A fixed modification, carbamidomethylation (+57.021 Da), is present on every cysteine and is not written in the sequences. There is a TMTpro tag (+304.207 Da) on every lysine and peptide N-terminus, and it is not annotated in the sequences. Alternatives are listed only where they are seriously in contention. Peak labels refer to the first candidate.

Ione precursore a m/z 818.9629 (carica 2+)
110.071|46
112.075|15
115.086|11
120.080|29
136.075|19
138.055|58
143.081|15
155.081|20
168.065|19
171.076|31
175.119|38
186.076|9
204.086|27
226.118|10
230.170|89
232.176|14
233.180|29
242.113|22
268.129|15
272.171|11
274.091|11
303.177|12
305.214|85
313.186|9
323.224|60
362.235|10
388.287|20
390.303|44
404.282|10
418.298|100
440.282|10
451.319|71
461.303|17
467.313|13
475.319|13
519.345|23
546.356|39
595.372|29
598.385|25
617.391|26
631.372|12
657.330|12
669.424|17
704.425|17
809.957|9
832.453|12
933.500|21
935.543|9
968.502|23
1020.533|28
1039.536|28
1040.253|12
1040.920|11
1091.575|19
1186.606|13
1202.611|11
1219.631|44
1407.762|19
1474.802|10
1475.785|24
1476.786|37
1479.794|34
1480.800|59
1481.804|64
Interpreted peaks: 120.080 is immonium F | 305.214 is intact tag | 390.303 is a1 | 418.298 is b1 | 451.319 is y1 | 546.356 is b2 | 598.385 is y2 | 617.391 is b3 | 669.424 is y3 | 704.425 is b4 | 809.957 is precursor-H2O++ | 832.453 is y4 | 933.500 is y5 | 968.502 is b6 | 1020.533 is y6 | 1039.536 is b7 | 1091.575 is y7 | 1186.606 is b8 | 1202.611 is y8-NH3 | 1219.631 is y8
Interpretation: IQASTM(diox)AFK
Probability: 90%
Runners-up: none in contention
Molecular formula: C60[13C]14H123N13[15N]4O21S
Bonds covered: 8 of 8
Source protein: Transgelin-2 (TAGLN2, P37802)
Location: 80-88
Organism: Homo sapiens
Residues whose order the peaks leave open: none

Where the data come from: The sample comes from Homo sapiens. Proteins were digested with trypsin. Tandem mass spectra were obtained on Orbitrap Exploris 480 by means of HCD fragmentation.